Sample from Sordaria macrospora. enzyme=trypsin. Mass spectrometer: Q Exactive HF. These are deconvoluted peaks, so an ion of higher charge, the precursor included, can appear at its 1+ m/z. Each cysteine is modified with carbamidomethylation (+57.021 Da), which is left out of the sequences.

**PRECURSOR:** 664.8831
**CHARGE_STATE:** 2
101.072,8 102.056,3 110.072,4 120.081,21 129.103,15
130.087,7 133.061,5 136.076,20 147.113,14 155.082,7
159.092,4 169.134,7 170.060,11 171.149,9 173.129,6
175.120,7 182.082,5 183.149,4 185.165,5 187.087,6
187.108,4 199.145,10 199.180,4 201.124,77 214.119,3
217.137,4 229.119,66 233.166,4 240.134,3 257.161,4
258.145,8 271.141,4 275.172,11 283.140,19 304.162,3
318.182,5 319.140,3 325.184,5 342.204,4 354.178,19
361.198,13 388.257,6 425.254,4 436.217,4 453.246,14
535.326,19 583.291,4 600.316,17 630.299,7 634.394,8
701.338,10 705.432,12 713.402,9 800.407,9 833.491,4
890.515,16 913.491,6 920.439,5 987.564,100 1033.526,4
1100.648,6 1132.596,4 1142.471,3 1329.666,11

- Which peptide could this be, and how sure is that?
  DILPGQAVFIQK
Certainty: secure, 99%

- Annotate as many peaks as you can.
  * 987.564 = y9
* 201.124 = a2
* 229.119 = b2
* 120.081 = immonium F
* 283.140 = internal-PGQ
* 535.326 = y4
* 354.178 = internal-PGQA
* 600.316 = internal-PGQAVF
* 890.515 = y8
* 129.103 = y1-H2O
* 453.246 = internal-PGQAV
* 147.113 = y1
* 705.432 = y6
* 275.172 = y2
* 258.145 = y2-NH3
* 101.072 = immonium Q
* 634.394 = y5
* 130.087 = y1-NH3
* 155.082 = internal-PG
* 1100.648 = y10
* 388.257 = y3
* 318.182 = internal-AVF
* 257.161 = y2-H2O
* 342.204 = b3
* 833.491 = y7

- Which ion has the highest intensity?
  The ion observed at m/z 987.564 is y9. It represents the last 9 residues (PGQAVFIQK), charge 1+.

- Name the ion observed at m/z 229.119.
  That peak, m/z 229.119, is b2: the first 2 residues (DI), charge 1+.

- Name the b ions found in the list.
  b2 and b3.